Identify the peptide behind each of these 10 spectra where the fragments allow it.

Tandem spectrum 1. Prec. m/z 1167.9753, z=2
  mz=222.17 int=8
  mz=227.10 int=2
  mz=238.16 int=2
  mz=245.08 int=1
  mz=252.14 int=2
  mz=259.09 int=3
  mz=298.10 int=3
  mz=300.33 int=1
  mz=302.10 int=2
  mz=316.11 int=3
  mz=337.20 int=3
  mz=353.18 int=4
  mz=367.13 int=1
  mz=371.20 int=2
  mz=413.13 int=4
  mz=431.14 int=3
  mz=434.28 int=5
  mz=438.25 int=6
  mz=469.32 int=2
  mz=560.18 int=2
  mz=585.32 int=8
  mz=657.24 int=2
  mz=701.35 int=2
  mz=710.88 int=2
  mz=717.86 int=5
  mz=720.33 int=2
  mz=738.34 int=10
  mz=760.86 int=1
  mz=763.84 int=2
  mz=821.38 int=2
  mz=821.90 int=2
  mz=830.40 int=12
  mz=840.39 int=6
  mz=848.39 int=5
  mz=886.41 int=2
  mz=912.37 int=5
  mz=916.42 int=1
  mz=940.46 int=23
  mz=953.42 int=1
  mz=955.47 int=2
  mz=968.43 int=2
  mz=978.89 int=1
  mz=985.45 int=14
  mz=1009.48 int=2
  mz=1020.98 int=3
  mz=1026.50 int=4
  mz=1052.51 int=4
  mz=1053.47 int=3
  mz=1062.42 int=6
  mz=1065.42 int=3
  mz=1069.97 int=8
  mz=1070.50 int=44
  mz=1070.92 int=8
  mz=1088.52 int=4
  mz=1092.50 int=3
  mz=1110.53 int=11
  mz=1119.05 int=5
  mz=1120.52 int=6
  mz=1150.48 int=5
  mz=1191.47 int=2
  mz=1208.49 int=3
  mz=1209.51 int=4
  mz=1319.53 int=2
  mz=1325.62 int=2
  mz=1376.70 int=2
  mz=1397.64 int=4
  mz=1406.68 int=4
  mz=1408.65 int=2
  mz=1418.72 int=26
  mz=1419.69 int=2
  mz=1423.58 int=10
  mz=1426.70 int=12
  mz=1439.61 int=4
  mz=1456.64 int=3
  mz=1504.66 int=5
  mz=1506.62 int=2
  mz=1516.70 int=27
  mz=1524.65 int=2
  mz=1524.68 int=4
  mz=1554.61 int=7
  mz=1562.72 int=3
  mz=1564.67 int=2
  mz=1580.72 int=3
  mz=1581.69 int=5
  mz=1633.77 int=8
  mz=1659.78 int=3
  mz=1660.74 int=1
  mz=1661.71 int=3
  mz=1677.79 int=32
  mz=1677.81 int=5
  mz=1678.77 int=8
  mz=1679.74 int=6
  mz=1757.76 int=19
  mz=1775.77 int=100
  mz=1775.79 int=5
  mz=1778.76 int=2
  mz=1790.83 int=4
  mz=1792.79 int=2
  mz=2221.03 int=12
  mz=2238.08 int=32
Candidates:
* EDGEEPPGTSQTS(ph)PEEFTDAK(+4) - 95%
* EDGEEPPGTSQT(ph)SPEEFTDAK(+4) - 5%
The doubt is over which residue is modified.
Monoisotopic mass: 2333.9362 Da; Precursor error: -0.1 ppm; Precursor neutral mass: 2333.936 Da
Matched peaks, taking the likeliest candidate: y2 = 222.17; y3 = 337.20; y4 = 438.25; y5 = 585.32; y8 = 940.46; y10 = 1208.49; y12 = 1423.58; y13 = 1524.65; y14 = 1581.69; y16 = 1775.77; b2 = 245.08; b3 = 302.10; b4 = 431.14; b5 = 560.18; b6 = 657.24; b9 = 912.37; y9-H3PO4 = 1009.48; y10-H3PO4 = 1110.53; y10-NH3 = 1191.47; y11-NH3 = 1319.53; y12-H3PO4 = 1325.62; y13-H2O = 1506.62; y15-H3PO4 = 1580.72; y15-H2O = 1660.74; y15-NH3 = 1661.71; y16-H3PO4 = 1677.79; y16-H2O = 1757.76; y18-H3PO4++ = 968.43; b4-H2O = 413.13; EP internal = 227.10; PPG internal = 252.14; EE internal = 259.09; GEE-H2O internal = 298.10; GEE internal = 316.11; PPGT internal = 353.18

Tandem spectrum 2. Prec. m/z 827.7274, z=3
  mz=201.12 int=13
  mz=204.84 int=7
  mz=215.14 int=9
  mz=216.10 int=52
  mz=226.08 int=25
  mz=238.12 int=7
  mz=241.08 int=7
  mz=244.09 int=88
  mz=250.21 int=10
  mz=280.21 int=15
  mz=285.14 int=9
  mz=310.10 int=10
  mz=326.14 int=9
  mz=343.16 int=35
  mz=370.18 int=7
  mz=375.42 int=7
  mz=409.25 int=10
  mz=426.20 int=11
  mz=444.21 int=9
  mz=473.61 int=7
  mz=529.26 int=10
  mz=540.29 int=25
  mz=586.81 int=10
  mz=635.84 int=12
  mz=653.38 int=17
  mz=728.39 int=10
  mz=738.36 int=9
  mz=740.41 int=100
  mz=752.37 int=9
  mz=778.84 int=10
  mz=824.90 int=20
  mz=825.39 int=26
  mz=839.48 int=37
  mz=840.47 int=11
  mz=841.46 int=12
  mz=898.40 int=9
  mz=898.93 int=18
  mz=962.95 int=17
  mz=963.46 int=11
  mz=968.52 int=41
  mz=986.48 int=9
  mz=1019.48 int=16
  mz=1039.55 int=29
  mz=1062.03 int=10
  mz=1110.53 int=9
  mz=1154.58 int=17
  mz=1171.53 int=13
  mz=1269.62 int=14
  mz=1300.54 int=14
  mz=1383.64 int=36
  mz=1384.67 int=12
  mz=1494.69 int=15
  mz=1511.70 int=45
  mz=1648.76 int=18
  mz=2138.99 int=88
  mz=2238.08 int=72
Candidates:
* NEVTLEFHQNDDAEVSLMEVR(+6) - 99%
Monoisotopic mass: 2480.1585 Da; Precursor error: +0.8 ppm; Precursor neutral mass: 2480.160 Da
Matched peaks: y2 = 280.21; y3 = 409.25; y4 = 540.29; y5 = 653.38; y6 = 740.41; y7 = 839.48; y8 = 968.52; y9 = 1039.55; y10 = 1154.58; y11 = 1269.62; y12 = 1383.64; y13 = 1511.70; y14 = 1648.76; y14++ = 824.90; y16++ = 962.95; y17++ = 1019.48; y18 = 2138.99; y19 = 2238.08; b2 = 244.09; b3 = 343.16; b4 = 444.21; y13-NH3 = 1494.69; y19-H2O++ = 1110.53; b2-H2O = 226.08; b3-NH3 = 326.14; b4-H2O = 426.20; a2 = 216.10; VT internal = 201.12; TL internal = 215.14; FH internal = 285.14

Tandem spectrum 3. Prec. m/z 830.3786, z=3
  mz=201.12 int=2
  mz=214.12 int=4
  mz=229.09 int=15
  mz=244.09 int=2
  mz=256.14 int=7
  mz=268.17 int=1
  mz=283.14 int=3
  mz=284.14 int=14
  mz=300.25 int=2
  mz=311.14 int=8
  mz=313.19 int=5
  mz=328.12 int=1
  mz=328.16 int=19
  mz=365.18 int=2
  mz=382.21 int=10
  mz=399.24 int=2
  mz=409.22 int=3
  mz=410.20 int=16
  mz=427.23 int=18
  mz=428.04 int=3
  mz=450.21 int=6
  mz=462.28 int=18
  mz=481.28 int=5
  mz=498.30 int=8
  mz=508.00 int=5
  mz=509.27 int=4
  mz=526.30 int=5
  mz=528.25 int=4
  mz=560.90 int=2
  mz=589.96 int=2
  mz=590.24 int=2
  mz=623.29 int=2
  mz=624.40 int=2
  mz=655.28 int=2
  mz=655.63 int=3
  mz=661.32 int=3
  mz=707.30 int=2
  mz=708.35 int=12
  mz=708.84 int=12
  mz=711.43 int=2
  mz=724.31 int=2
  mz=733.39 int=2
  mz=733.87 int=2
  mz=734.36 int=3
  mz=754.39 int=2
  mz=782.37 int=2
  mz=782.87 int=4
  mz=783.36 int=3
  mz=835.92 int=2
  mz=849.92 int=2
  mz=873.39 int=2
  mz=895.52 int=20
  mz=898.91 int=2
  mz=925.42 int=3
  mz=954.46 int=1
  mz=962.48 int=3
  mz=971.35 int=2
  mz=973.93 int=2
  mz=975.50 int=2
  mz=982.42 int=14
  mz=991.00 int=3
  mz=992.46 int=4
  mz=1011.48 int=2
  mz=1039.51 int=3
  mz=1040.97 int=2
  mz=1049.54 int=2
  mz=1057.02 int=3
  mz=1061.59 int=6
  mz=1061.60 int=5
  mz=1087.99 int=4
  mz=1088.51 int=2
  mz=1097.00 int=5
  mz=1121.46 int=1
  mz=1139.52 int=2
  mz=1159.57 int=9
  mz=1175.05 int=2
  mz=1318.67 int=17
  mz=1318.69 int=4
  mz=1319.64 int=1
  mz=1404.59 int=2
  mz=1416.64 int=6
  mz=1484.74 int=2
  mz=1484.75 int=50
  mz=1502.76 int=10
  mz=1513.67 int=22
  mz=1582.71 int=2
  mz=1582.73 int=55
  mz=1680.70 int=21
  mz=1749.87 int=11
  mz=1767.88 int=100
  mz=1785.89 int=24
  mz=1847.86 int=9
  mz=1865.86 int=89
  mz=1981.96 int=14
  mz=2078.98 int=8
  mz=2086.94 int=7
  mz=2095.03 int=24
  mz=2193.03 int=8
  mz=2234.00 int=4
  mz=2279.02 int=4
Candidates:
* VVNGGVPWPS(ph)PC(cam)PS(ph)PSSR(+6)PPSR(+6) - 98%
Monoisotopic mass: 2488.1163 Da; Precursor error: -0.9 ppm; Precursor neutral mass: 2488.114 Da
Matched peaks: y2 = 268.17; y4 = 462.28; y5 = 624.40; y6 = 711.43; y8 = 895.52; y10 = 1159.57; y12 = 1416.64; y14 = 1680.70; y16++ = 982.42; b3 = 313.19; b5 = 427.23; b6 = 526.30; y10-H3PO4 = 1061.59; y12-H3PO4 = 1318.67; y14-H3PO4 = 1582.73; y16-H3PO4 = 1865.86; y18-H3PO4++ = 1011.48; y19-H3PO4 = 2078.98; y20-H3PO4 = 2193.03; y20-H3PO4++ = 1097.00; b5-H2O = 409.22; b5-NH3 = 410.20; b6-NH3 = 509.27; b10-H3PO4 = 975.50; a5 = 399.24; a6 = 498.30; VN internal = 214.12; NGG internal = 229.09; PW-CO internal = 256.14; PW internal = 284.14; VNGG internal = 328.16

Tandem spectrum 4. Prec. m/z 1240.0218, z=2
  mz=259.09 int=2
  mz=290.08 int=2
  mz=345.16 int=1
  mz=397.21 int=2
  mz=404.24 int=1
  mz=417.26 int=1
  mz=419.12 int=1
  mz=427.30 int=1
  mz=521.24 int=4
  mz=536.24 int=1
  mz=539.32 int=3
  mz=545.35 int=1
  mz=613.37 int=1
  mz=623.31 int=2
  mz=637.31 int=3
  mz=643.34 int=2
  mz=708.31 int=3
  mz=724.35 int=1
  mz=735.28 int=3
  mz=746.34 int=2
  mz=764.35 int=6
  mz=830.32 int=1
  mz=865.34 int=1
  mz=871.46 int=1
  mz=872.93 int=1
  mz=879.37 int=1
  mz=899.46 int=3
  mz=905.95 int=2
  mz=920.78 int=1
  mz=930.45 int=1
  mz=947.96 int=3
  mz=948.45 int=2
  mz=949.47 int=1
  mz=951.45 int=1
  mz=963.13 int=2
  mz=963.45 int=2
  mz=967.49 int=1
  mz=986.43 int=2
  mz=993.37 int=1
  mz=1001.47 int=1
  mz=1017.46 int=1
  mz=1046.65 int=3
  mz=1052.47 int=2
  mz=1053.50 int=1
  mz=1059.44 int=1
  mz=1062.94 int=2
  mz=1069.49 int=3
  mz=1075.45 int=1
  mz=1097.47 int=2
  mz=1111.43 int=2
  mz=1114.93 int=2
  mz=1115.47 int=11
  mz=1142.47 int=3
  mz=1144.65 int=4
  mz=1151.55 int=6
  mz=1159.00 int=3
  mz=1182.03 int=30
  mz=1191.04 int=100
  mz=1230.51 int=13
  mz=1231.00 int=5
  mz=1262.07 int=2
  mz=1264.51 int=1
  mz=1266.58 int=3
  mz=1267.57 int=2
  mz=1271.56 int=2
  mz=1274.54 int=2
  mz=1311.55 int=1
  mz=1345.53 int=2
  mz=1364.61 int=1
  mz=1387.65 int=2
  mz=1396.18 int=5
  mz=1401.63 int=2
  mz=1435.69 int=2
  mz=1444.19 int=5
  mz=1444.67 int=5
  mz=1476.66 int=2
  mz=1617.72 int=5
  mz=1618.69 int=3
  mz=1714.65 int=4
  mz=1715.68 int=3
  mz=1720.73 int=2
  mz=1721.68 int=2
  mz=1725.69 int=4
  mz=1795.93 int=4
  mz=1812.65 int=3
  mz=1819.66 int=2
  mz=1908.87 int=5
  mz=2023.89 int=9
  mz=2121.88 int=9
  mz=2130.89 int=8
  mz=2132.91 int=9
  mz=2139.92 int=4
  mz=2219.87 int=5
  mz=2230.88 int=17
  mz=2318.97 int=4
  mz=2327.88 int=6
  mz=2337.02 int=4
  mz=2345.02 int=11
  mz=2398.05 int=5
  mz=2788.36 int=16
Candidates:
* ELDR(+6)EDK(+4)AS(ph)DDEMMTPESER(+6) - 99%
Monoisotopic mass: 2478.0268 Da; Precursor error: +0.9 ppm; Precursor neutral mass: 2478.029 Da
Matched peaks: y3 = 397.21; y5 = 623.31; y6 = 724.35; y8 = 986.43; y9 = 1115.47; y10 = 1230.51; y11 = 1345.53; y14 = 1715.68; y17 = 2121.88; b6 = 764.35; b8 = 967.49; y9-H2O = 1097.47; y14-H3PO4 = 1617.72; y17-H3PO4 = 2023.89; y18-NH3 = 2219.87; b6-H2O = 746.34; b8-H2O = 949.47; b10-H3PO4 = 1151.55; b11-H3PO4 = 1266.58; parent-H3PO4++ = 1191.04; parent-H2O++ = 1231.00

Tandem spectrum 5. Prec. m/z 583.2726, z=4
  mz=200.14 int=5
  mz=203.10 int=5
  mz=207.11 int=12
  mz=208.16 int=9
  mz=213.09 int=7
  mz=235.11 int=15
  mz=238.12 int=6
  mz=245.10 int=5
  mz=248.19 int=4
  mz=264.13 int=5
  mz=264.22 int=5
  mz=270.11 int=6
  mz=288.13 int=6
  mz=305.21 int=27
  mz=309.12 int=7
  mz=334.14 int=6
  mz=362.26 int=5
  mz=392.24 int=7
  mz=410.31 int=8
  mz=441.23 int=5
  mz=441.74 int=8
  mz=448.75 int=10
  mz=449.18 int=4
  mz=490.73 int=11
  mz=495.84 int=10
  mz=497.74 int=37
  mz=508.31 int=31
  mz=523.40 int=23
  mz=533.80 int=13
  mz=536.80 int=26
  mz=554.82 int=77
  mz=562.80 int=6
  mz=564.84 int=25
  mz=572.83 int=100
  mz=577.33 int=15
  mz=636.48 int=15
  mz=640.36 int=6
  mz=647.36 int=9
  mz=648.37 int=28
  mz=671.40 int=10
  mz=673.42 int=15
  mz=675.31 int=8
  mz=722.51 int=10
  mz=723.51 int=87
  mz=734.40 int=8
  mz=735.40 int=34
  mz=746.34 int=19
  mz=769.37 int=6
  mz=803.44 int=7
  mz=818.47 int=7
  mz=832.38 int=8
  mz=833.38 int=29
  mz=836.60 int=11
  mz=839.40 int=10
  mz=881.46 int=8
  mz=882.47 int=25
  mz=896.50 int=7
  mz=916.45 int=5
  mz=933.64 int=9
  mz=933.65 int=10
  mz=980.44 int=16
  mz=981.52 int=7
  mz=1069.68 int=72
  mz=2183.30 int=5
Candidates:
* ETADS(ph)HENNM(ox)DGPISLIR(+6)PK(+4) - 55%
* ET(ph)ADSHENNM(ox)DGPISLIR(+6)PK(+4) - 35%
The doubt is over which residue is modified.
Precursor neutral mass: 2329.061 Da
Matched peaks, taking the likeliest candidate: y2 = 248.19; y3 = 410.31; y4 = 523.40; y5 = 636.48; y6 = 723.51; y6++ = 362.26; y7 = 836.60; y8 = 933.65; y9++ = 495.84; b2-H2O = 213.09; a2 = 203.10

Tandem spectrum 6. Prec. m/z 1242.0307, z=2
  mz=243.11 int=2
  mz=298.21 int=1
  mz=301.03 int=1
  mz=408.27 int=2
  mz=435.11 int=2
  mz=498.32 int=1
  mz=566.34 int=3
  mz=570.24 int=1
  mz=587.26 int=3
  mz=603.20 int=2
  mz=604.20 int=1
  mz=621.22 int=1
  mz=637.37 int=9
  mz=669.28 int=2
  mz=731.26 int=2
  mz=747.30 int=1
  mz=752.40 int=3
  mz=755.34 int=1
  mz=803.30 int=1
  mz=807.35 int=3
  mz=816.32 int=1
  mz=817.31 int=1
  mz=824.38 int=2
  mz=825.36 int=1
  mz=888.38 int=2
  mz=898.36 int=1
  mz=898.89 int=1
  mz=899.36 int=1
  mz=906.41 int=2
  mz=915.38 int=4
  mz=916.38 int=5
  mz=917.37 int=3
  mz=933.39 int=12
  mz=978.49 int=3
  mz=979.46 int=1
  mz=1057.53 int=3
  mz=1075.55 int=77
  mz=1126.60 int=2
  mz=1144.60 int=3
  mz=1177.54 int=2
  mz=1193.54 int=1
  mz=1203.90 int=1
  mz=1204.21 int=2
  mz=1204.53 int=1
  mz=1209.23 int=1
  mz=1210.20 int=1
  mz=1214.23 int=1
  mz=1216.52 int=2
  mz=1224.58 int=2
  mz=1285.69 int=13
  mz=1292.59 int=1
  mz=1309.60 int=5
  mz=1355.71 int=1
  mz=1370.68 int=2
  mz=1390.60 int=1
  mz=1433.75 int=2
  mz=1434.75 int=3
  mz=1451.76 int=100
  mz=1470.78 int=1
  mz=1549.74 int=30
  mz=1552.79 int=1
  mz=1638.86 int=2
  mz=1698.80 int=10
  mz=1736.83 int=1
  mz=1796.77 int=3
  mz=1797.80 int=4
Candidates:
* VEQNSEPC(cam)AGSSSES(ph)DLQTVFK(+4) - 25%
* VEQNSEPC(cam)AGSSS(ph)ESDLQTVFK(+4) - 15%
* VEQNSEPC(cam)AGSS(ph)SESDLQTVFK(+4) - 10%
* VEQNSEPC(cam)AGS(ph)SSESDLQTVFK(+4) - 5%
* something unlisted - 45%
The doubt is over which residue is modified.
Precursor neutral mass: 2482.047 Da
Matched peaks, taking the likeliest candidate: y2 = 298.21; y4 = 498.32; y16 = 1796.77; y16++ = 898.89; y13-H3PO4 = 1370.68; y16-H3PO4 = 1698.80; b6-H2O = 669.28

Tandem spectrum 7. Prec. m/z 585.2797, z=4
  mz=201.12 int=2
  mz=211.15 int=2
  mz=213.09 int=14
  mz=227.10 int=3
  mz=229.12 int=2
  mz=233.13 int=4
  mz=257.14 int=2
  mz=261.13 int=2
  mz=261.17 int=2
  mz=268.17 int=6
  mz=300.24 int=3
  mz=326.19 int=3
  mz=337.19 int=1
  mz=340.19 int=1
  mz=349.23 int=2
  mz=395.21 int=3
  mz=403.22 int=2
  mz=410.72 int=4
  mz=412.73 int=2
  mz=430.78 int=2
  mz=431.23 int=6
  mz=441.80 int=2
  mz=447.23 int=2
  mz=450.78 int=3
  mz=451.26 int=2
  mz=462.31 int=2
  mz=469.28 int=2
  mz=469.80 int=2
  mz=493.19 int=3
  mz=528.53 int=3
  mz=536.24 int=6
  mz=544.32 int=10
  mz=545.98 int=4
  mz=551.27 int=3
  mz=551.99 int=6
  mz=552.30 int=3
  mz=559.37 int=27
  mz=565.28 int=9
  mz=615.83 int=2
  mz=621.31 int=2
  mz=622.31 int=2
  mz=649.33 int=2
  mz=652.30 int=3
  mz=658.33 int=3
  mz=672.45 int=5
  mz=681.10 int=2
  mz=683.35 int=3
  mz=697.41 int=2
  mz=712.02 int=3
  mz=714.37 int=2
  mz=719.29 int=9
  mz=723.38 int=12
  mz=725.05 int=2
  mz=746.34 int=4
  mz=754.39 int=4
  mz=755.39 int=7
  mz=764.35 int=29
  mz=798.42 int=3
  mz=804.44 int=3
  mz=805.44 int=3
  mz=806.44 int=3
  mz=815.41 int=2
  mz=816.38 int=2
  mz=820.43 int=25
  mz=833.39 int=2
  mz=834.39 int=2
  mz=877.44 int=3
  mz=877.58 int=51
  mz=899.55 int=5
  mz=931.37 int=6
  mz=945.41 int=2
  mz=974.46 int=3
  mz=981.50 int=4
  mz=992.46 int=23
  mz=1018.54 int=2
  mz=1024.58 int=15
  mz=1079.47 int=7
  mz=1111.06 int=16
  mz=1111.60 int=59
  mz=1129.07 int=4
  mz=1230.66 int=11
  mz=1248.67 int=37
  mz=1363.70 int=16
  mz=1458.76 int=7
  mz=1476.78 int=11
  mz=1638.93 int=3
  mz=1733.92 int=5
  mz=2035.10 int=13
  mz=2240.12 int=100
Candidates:
* ER(+6)EDLDLDHSSLPR(+6)PMS(ph)SR(+6) - 85%
* ER(+6)EDLDLDHSSLPR(+6)PMSS(ph)R(+6) - 5%
The doubt is over which residue is modified.
Monoisotopic mass: 2337.0919 Da; Precursor error: -0.9 ppm; Precursor neutral mass: 2337.090 Da
Matched peaks, taking the likeliest candidate: y2 = 268.17; b4 = 536.24; b5 = 649.33; b6 = 764.35; b7 = 877.44; b8 = 992.46; b11++ = 652.30; b18++ = 1079.47; y3-H3PO4 = 337.19; y5-H3PO4 = 565.28; y7-H3PO4++ = 412.73; y8-H3PO4++ = 469.28; y9-H3PO4 = 1024.58; y10-H3PO4 = 1111.60; y11-H3PO4 = 1248.67; y12-H3PO4 = 1363.70; y13-H3PO4 = 1476.78; b6-H2O = 746.34; b8-H2O = 974.46

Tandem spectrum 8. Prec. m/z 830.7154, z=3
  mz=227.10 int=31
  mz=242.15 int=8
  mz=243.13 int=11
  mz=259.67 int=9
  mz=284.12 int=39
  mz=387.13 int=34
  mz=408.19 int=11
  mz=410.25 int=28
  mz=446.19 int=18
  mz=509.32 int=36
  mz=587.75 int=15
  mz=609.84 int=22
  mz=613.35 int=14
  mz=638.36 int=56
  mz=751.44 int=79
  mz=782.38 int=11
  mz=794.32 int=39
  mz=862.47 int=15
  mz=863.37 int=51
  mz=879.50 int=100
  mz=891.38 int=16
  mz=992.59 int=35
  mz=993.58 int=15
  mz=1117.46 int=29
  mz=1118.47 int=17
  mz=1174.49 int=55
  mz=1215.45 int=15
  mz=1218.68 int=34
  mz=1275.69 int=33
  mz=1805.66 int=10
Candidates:
* C(cam)PEPPSGS(ph)PPEGPEIQLEVTQR(+6) - 80%
* C(cam)PEPPS(ph)GSPPEGPEIQLEVTQR(+6) - 20%
The doubt is over which residue is modified.
Precursor neutral mass: 2489.124 Da
Matched peaks, taking the likeliest candidate: y3 = 410.25; y4 = 509.32; y5 = 638.36; y6 = 751.44; y7 = 879.50; y8 = 992.59; y10 = 1218.68; y10++ = 609.84; b3 = 387.13; y7-NH3 = 862.47; b8-H3PO4 = 794.32; b11-H3PO4 = 1117.46; b12-H3PO4 = 1174.49; PE internal = 227.10; IQ internal = 242.15; EI internal = 243.13; PEG internal = 284.12

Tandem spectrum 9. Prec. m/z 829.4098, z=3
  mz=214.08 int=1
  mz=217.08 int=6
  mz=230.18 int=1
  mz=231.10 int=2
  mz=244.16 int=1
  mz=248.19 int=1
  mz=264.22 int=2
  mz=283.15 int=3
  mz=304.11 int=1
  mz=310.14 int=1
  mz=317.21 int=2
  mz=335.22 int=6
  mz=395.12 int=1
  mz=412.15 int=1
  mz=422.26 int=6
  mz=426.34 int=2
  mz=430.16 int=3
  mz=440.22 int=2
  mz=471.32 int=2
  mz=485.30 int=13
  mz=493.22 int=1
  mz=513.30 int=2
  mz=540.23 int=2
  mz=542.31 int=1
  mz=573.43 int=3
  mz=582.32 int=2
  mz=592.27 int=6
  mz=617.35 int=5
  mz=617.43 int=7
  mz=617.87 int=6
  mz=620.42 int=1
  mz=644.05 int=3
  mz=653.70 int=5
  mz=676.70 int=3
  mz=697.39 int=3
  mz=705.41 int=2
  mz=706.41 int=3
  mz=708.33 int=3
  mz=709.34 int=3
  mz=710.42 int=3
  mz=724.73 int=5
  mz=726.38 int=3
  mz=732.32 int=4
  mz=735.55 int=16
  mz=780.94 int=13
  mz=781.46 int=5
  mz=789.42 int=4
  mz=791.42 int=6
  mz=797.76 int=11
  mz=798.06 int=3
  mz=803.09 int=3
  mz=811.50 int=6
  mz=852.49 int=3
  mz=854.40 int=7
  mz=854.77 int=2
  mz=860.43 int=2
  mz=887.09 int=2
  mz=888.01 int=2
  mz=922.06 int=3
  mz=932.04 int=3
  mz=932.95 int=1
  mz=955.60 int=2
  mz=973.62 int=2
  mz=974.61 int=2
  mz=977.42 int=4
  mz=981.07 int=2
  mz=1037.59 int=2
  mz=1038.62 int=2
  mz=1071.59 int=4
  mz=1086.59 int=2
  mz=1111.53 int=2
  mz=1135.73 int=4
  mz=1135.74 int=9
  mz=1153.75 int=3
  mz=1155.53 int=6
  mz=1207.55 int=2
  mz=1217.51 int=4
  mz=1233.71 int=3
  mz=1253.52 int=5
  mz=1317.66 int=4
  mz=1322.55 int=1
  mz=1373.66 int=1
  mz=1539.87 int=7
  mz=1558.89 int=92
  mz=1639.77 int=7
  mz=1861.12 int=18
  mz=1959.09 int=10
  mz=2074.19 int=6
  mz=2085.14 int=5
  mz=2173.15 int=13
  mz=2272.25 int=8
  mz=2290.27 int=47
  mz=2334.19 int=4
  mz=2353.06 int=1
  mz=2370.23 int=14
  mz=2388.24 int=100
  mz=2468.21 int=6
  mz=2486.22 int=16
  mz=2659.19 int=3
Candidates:
* SESGS(ph)PSAGGHSK(+4)PPHS(ph)PLVLK(+4)R(+6) - 85%
* something unlisted - 15%
Monoisotopic mass: 2485.2063 Da; Precursor error: +0.5 ppm; Precursor neutral mass: 2485.208 Da
Matched peaks: y3 = 426.34; y6 = 735.55; y10 = 1233.71; y10++ = 617.35; y15++ = 852.49; y16++ = 888.01; y18 = 1959.09; b2 = 217.08; b3 = 304.11; b13 = 1253.52; y8-H3PO4++ = 471.32; y10-H3PO4 = 1135.74; y18-H3PO4 = 1861.12; y20-H3PO4 = 2085.14; y21-H3PO4++ = 1086.59; b5-H3PO4 = 430.16; b13-H3PO4 = 1155.53; parent = 2486.22

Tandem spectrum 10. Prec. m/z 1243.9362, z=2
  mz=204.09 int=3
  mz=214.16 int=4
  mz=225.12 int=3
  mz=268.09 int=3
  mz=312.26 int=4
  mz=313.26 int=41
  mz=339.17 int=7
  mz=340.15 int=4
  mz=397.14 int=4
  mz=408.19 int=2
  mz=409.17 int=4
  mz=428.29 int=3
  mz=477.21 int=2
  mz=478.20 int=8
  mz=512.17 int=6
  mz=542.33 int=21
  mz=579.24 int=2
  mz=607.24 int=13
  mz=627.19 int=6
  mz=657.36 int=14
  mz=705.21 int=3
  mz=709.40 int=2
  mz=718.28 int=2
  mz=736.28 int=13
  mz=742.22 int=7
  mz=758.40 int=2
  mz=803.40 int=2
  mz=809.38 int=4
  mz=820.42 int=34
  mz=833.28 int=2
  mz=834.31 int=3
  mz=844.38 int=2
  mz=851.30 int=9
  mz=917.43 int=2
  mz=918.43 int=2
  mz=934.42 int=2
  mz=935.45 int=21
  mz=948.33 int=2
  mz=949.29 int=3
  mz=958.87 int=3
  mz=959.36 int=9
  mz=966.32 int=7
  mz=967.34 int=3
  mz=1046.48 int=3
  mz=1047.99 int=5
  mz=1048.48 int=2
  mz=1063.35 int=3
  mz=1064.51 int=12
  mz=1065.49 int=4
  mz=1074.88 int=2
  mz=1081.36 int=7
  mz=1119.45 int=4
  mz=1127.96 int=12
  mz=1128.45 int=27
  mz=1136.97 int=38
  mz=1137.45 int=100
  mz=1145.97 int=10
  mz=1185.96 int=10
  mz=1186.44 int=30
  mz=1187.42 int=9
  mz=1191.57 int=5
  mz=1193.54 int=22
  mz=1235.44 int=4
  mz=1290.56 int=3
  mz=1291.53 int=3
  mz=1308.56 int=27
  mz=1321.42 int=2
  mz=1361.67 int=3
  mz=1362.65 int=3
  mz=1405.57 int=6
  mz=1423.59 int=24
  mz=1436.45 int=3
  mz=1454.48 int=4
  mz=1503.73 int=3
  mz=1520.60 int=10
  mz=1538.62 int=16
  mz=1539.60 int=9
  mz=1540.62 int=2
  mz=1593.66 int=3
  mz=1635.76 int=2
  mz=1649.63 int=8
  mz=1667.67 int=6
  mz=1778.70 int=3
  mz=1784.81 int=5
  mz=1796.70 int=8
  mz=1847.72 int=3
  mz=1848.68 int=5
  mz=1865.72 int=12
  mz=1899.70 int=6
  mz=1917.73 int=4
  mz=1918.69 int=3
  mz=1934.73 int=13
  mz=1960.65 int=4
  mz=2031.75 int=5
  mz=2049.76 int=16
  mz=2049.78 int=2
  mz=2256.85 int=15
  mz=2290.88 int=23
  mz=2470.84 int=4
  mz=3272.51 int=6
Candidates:
* QIDS(ph)S(ph)EEDDDEEDYDNDK(+4)R(+6) - 99%
Monoisotopic mass: 2485.8565 Da; Precursor error: +0.6 ppm; Precursor neutral mass: 2485.858 Da
Matched peaks: y2 = 313.26; y3 = 428.29; y4 = 542.33; y5 = 657.36; y6 = 820.42; y7 = 935.45; y9 = 1193.54; y10 = 1308.56; y11 = 1423.59; y12 = 1538.62; y13 = 1667.67; y14 = 1796.70; y6-NH3 = 803.40; y7-H2O = 917.43; y8-H2O = 1046.48; y10-H2O = 1290.56; y10-NH3 = 1291.53; y11-H2O = 1405.57; y12-H2O = 1520.60; y14-H2O = 1778.70; y15-H3PO4 = 1865.72; b2-NH3 = 225.12; b3-H2O = 339.17; b3-NH3 = 340.15; a2 = 214.16; y7-H2O iso1 = 918.43

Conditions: This one is from Homo sapiens. The digest was prepared with trypsin. Data acquired on Q Exactive HF-X. Processing: isotope clusters collapsed and converted to charge 1; other peaks left as measured.